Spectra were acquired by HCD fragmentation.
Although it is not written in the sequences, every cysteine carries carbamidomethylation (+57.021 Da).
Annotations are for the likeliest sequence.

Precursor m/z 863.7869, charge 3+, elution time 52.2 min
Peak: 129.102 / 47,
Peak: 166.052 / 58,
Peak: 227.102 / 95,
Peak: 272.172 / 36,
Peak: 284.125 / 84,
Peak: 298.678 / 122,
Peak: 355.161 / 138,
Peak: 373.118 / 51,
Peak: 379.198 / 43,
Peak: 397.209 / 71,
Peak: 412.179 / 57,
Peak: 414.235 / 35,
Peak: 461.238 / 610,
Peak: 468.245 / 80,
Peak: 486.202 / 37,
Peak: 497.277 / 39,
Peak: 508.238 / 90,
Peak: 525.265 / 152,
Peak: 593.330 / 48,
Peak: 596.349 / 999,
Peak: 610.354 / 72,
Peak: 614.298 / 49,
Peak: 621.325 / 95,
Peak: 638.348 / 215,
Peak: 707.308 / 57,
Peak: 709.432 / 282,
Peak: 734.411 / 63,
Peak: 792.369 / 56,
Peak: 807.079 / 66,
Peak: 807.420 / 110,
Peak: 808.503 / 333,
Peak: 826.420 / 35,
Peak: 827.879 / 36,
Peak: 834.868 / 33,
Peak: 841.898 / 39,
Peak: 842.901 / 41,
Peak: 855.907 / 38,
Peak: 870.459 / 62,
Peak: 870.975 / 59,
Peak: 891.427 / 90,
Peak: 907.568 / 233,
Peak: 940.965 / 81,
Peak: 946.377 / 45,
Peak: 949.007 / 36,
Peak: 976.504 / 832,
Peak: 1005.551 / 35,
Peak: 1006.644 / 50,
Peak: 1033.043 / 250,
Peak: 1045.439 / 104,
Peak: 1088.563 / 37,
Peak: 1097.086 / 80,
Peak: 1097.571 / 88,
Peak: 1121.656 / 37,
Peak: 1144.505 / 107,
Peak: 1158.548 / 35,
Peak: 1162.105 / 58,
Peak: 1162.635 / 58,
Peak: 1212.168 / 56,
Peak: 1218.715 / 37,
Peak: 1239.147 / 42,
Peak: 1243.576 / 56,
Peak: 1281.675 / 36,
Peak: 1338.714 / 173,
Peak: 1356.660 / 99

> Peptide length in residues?
The peptide is 24 residues long.

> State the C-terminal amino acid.
Arginine, R.

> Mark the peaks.
y(2) 272.172, y(6) 596.349, y(6)++ 298.678, y(7) 709.432, y(8) 808.503, y(9) 907.568, y(10) 1006.644, y(11) 1121.656, y(12) 1281.675, y(13) 1338.714, y(16)++ 870.459, y(18)++ 976.504, y(19)++ 1033.043, y(20)++ 1097.086, y(22)+++ 807.079, b(4) 397.209, b(5) 525.265, b(6) 638.348, b(14)++ 792.369, b(15)++ 841.898, b(16)++ 891.427, b(17)++ 940.965, y(20)-NH3++ 1088.563, b(4)-H2O 379.198, b(5)-NH3 508.238, b(6)-NH3 621.325, a(6) 610.354, int PE 227.102, int GPE 284.125, int PEQ 355.161, int PDC 373.118, int GPEQ 412.179, int PEQL 468.245, int LPDC 486.202, int PDCLK 614.298, y(22)+++ iso1 807.420

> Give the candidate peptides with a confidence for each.
LGPEQLPDCLKGCDVVVIPAGVPR
Est. probability: 0.99
Also possible: n/a